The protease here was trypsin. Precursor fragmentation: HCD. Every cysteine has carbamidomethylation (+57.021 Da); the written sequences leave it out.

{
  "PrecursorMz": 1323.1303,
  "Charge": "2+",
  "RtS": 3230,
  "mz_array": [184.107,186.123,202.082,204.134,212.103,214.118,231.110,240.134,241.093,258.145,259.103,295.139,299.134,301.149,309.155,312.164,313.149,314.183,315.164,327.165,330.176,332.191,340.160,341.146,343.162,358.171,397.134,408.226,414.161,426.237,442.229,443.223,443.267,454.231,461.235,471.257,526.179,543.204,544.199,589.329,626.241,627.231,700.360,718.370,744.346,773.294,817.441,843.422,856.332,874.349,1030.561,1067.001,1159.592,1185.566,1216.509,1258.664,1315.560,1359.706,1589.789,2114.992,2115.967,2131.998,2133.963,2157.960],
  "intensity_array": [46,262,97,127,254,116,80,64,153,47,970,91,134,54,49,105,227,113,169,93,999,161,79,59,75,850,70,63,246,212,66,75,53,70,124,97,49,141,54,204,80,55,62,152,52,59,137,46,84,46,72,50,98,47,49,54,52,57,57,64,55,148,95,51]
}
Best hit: unknown
Neutral mass: 2644.246 Da